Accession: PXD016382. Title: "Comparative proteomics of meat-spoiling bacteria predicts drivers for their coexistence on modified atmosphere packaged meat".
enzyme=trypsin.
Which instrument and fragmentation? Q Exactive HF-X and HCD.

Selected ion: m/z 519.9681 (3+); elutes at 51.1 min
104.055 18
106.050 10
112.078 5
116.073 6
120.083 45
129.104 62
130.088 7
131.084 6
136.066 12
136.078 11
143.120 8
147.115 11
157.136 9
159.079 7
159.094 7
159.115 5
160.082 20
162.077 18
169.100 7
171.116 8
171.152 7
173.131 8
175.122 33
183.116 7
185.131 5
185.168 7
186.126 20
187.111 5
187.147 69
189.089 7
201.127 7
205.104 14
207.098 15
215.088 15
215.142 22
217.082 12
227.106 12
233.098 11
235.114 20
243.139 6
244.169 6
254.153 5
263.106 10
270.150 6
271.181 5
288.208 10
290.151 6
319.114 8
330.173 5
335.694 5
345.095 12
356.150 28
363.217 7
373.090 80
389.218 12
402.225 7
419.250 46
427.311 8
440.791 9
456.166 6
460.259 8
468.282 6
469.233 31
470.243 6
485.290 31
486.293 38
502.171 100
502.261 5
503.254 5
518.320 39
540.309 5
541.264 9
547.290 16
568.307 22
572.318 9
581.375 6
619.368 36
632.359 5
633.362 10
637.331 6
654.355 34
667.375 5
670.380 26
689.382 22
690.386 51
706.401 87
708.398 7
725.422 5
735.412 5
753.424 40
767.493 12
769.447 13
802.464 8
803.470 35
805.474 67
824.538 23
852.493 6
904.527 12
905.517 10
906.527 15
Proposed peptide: GKPEELVVSTVMLR 99%
Modifications: none | Elemental formula: C68H120N18O21S | Calculated mass: 1556.8596 Da | Intensity explained: 33% | Bond coverage: 10 of 13 | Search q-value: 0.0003 | Protein match: Ribonuclease R (rnr, A0A1D2JW07) | Location: 521-534 | Order not fixed by the main ion series: G1-K2, P3-E5
Peak labels:
  104.055 imm. M
  169.100 b2-NH3
  175.122 y1
  186.126 b2
  271.181 y2-NH3
  288.208 y2
  356.150 PEE internal
  402.225 y3-NH3
  419.250 y3
  469.233 PEEL internal
  518.320 y4
  541.264 b5
  568.307 PEELV internal
  619.368 y5
  637.331 b6-NH3
  654.355 b6
  667.375 PEELVV internal
  689.382 y6-NH3
  706.401 y6
  735.412 b7-H2O
  753.424 b7
  805.474 y7
  852.493 b8